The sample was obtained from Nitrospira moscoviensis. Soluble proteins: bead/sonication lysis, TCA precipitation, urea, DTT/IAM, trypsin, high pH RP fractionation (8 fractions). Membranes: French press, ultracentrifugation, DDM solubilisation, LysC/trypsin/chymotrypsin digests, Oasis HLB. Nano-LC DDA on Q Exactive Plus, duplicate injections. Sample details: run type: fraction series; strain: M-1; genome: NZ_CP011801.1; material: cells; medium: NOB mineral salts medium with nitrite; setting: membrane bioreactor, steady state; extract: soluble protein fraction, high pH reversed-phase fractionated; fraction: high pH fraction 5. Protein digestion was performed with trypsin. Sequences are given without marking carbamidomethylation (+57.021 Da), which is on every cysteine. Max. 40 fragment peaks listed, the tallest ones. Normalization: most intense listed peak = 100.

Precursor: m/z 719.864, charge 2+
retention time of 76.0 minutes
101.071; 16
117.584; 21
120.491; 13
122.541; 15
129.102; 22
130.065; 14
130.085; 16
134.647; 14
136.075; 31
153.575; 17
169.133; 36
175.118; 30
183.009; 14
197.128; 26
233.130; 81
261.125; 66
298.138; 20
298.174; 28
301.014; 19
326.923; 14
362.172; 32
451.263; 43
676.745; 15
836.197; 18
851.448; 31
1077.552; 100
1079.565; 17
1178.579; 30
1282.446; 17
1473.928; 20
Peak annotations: {"136.075": "immonium Y", "175.118": "y1", "197.128": "b2-CH4SO", "233.130": "a2", "261.125": "b2", "298.138": "int PEA", "298.174": "b3-CH4SO", "362.172": "b3", "451.263": "y3", "851.448": "y7", "1077.552": "y9"}
ID: M(+15.99)ITPEALTDYIR (prob. 90%)
Molecular formula: C63H103N15O21S
Explained intensity: 58%
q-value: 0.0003
Source protein: BolA-like protein (NITMOv2_4089, A0A0K2GHR8)
Species: Nitrospira moscoviensis
Residues the ladder does not order: M1-I2, P4-E5, A6-D9, Y10-I11